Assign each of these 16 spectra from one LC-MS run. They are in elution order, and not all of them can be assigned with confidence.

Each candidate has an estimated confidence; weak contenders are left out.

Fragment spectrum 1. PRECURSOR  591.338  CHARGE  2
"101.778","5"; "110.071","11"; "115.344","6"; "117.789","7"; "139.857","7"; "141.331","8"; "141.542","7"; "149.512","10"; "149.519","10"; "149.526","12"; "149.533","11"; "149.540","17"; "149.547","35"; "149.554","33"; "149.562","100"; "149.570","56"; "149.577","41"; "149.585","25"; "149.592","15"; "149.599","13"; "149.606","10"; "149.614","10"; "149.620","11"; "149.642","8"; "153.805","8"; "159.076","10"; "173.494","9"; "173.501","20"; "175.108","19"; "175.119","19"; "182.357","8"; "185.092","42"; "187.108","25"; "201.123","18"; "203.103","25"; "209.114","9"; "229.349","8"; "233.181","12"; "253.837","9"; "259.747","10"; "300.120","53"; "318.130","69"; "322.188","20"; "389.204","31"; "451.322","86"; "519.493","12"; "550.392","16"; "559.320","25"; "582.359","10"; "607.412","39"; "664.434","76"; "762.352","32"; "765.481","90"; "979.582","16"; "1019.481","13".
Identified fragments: none made
Peptide: no peptide assigned

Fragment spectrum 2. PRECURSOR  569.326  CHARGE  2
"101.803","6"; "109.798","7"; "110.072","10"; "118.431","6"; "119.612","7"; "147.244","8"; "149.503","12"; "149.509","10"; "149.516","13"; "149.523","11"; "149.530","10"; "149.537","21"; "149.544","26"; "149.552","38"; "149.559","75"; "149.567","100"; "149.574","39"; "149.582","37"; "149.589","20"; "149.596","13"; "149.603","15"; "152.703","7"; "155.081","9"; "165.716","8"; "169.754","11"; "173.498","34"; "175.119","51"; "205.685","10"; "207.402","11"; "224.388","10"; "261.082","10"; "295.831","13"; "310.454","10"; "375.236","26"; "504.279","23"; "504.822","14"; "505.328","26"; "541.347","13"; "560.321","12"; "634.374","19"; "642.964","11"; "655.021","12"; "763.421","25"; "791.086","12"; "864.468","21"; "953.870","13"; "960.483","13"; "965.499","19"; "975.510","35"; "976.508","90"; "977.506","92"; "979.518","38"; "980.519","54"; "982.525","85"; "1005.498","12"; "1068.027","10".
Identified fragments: [(175.119, "y1"), (375.236, "y3"), (504.279, "y4"), (505.328, "b2"), (634.374, "b3"), (763.421, "b4"), (864.468, "b5"), (560.321, "prec-H2O^2")]
Peptide: (+304.21)-TVEETVR (confidence 0.50)

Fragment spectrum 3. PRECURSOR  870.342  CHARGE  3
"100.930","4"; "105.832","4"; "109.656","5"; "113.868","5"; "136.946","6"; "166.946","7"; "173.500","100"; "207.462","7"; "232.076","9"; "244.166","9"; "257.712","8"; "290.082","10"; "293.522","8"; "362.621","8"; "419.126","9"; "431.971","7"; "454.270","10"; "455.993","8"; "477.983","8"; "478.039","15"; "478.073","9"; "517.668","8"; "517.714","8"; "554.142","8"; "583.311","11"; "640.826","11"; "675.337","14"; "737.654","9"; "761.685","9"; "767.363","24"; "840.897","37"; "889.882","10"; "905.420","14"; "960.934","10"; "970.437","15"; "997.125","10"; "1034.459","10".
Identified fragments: none made
Peptide: unassigned

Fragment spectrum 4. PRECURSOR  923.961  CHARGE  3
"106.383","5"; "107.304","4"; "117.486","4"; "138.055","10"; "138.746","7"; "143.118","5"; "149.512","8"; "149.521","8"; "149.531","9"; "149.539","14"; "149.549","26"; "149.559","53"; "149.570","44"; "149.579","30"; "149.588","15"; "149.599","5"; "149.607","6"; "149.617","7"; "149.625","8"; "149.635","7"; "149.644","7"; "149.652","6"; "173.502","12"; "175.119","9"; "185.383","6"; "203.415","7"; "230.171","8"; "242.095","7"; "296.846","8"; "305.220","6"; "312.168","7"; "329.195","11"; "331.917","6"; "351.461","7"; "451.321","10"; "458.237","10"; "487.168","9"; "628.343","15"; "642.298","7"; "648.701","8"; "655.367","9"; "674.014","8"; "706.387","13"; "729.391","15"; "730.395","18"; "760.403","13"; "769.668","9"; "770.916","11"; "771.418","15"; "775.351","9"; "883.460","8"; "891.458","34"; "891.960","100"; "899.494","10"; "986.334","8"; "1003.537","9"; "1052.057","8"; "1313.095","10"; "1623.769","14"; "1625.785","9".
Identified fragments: none made
Peptide: none found

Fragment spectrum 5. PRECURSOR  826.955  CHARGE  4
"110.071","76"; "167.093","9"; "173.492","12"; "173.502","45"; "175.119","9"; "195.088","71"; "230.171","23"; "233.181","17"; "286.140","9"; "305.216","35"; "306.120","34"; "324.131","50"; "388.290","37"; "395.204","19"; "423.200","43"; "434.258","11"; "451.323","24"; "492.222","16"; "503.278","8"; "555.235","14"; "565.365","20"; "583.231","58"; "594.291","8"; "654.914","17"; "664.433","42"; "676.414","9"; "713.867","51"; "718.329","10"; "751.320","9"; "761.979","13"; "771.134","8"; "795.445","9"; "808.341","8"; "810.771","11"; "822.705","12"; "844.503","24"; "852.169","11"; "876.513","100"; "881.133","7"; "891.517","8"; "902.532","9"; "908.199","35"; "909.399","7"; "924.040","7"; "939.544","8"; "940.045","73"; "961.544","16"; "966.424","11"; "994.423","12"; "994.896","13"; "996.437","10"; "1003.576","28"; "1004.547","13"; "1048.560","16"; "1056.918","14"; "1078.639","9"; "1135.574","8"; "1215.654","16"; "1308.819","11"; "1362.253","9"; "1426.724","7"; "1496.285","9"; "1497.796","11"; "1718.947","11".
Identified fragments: none made
Peptide: none found

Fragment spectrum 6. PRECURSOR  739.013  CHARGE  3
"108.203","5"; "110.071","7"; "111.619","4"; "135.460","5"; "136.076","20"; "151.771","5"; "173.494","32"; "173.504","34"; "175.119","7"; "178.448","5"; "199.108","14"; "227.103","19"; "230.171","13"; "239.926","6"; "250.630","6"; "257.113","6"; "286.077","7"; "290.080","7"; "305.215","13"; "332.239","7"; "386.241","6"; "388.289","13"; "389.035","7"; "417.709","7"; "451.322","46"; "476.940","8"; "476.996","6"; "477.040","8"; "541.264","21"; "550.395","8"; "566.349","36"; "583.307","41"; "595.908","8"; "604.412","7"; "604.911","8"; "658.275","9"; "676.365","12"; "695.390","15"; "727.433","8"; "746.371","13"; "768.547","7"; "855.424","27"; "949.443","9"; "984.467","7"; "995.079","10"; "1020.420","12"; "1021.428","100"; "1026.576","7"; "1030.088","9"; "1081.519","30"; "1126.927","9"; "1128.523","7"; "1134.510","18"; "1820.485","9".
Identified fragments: none made
Peptide: not identified

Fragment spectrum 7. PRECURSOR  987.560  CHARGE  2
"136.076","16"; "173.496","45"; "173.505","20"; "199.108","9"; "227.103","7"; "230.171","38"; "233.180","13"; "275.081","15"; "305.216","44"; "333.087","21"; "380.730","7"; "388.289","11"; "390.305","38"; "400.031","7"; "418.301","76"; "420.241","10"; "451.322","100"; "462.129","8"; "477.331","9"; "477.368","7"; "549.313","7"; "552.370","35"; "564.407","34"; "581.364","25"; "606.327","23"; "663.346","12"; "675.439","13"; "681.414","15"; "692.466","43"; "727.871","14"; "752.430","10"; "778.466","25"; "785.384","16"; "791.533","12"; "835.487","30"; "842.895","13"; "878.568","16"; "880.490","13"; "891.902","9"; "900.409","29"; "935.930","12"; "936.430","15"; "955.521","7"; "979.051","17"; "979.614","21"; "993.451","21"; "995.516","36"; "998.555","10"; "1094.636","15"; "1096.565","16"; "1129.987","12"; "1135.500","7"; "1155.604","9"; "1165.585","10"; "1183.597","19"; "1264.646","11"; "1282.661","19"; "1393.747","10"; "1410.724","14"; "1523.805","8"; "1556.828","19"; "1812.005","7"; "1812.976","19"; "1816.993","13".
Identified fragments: none made
Peptide: no peptide assigned

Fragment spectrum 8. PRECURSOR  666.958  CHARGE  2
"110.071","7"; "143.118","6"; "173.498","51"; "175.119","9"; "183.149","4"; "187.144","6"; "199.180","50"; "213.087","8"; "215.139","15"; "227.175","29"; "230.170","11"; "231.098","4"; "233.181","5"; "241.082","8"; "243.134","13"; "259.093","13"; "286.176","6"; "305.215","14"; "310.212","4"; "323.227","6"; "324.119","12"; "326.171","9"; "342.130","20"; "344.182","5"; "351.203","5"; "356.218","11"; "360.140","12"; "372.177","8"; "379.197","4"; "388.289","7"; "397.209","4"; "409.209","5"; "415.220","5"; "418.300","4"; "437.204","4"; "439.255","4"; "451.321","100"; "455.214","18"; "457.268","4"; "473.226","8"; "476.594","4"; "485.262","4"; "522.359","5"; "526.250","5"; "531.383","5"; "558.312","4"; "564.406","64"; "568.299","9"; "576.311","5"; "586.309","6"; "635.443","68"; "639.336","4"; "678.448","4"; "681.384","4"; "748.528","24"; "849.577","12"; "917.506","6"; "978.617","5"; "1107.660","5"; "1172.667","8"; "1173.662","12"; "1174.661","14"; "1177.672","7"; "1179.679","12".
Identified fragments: none made
Peptide: no reliable match

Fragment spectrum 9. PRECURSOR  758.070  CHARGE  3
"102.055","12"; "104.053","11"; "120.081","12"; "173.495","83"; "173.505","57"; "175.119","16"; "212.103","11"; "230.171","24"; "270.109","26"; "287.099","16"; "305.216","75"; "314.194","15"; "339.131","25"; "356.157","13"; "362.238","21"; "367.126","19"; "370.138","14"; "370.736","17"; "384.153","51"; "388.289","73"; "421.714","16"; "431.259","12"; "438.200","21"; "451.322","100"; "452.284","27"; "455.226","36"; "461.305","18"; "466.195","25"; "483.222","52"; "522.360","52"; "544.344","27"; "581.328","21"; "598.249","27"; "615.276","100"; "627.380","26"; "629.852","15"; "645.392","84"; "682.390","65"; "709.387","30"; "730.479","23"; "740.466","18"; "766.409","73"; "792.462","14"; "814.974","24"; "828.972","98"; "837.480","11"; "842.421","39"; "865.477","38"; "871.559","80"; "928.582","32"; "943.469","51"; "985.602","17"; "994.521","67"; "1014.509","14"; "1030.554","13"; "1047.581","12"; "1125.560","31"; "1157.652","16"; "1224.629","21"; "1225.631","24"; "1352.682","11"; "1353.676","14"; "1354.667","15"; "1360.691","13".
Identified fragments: none made
Peptide: unidentified

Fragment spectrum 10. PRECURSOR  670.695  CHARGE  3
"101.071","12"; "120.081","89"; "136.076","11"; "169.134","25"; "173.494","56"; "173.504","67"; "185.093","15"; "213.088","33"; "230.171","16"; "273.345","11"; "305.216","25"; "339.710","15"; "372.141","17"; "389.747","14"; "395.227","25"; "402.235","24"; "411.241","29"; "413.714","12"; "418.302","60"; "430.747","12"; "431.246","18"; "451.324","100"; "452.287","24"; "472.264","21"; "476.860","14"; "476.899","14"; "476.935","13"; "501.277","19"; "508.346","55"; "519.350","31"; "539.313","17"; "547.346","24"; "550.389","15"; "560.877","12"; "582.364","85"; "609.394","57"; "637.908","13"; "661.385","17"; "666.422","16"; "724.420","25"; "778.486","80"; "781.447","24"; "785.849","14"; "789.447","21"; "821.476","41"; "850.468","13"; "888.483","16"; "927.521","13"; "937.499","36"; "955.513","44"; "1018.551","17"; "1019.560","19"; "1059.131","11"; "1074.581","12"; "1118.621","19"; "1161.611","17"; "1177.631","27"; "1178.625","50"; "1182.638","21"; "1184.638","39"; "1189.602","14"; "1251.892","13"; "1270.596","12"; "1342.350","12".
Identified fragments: none made
Peptide: no peptide assigned

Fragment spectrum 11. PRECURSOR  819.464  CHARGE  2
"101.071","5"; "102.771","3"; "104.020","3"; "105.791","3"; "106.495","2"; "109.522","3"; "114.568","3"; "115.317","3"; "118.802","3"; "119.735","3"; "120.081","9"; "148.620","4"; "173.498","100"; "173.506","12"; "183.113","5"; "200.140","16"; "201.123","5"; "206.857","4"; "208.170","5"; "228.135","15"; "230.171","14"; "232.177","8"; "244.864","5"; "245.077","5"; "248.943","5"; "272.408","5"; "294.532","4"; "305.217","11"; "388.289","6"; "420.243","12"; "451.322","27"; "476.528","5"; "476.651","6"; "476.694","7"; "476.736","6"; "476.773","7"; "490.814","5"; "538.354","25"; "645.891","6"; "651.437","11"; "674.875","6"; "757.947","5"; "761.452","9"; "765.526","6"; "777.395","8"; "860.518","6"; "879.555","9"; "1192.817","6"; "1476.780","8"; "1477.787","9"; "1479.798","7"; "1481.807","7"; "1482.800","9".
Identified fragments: none made
Peptide: no confident match

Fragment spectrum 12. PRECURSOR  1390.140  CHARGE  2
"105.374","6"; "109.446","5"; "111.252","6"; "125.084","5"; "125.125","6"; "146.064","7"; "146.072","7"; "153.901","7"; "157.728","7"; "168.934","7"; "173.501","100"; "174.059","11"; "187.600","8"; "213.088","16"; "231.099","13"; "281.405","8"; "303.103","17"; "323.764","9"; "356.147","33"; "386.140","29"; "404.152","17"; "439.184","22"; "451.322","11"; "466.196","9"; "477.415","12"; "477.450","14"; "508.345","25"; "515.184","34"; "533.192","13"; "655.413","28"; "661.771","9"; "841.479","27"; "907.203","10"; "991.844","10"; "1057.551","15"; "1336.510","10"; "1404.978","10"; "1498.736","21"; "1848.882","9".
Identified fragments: [(451.322, "y1"), (174.059, "b1"), (303.103, "b2"), (146.064, "a1")]
Peptide: (+42.01)-MEVLQC(+57.02)DGC(+57.02)DFRAPSYEDLK(+304.21) (confidence 0.60)

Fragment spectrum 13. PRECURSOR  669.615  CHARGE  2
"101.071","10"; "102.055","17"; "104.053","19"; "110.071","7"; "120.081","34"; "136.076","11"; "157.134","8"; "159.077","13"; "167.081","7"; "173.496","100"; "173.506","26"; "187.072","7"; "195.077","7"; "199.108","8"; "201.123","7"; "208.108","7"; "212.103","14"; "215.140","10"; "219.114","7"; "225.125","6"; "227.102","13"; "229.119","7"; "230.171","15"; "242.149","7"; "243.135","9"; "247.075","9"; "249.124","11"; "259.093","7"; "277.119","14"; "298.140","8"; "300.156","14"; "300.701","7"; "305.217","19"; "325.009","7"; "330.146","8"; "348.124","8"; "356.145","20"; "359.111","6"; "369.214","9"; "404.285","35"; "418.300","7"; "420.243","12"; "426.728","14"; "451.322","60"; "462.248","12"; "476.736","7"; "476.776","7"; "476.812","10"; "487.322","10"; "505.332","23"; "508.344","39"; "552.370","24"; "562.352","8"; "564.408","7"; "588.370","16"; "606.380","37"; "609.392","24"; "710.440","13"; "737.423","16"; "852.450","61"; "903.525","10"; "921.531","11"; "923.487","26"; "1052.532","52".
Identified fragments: none made
Peptide: none found

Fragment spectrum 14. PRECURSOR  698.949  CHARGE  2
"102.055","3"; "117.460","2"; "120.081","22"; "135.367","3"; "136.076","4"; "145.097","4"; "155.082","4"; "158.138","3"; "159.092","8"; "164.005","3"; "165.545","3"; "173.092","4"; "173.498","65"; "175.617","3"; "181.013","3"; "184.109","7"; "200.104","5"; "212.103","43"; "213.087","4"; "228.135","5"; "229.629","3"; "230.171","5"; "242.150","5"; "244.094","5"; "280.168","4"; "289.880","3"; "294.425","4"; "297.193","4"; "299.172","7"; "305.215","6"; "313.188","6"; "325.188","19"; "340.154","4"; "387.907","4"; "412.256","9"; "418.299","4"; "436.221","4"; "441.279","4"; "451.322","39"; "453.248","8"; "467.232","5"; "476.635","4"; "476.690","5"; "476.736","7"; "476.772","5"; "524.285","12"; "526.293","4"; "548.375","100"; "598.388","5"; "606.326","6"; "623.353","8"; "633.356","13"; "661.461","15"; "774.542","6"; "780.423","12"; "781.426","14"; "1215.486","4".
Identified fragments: [(451.322, "y1"), (548.375, "y2"), (661.461, "y3"), (774.542, "y4"), (623.353, "b3"), (606.326, "b3-NH3"), (120.081, "Imm-F"), (305.215, "cleaved tag")]
Peptide: (+304.21)-FGNILPK(+304.21) (confidence 0.40)

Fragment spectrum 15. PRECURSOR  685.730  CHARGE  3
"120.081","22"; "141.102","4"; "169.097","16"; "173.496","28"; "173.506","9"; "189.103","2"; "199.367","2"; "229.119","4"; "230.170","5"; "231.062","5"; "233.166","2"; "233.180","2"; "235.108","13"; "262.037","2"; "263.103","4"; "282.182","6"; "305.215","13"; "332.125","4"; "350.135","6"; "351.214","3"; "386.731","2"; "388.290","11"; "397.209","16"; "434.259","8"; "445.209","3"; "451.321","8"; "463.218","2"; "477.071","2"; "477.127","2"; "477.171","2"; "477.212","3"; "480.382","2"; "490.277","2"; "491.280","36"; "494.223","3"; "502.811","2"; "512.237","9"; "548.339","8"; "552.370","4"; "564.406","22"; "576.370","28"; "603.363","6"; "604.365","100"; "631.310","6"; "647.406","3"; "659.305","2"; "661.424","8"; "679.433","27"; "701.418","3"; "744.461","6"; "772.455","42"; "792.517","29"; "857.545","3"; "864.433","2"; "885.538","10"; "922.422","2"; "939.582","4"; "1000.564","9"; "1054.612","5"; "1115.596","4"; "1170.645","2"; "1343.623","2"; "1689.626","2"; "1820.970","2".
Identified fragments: none made
Peptide: not identified

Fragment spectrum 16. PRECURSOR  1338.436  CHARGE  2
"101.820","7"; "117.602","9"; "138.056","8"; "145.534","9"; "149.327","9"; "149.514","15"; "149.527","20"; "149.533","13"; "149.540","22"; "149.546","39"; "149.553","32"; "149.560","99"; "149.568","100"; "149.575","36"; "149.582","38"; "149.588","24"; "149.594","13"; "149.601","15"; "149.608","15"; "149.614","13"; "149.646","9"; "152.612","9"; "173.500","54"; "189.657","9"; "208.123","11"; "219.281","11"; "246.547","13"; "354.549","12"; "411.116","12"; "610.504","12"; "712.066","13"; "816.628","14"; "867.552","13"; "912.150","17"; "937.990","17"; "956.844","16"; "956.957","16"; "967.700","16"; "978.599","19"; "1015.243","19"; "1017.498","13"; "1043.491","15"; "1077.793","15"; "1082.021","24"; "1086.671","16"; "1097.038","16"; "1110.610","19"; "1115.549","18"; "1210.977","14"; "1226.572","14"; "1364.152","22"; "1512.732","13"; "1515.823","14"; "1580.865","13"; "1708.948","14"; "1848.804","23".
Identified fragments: none made
Peptide: no confident match

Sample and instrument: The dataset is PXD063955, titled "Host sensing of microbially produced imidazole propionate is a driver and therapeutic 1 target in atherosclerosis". Sample source (organism): Mus musculus. Digested with trypsin. The instrument in this experiment was Orbitrap Fusion; ions were fragmented by HCD.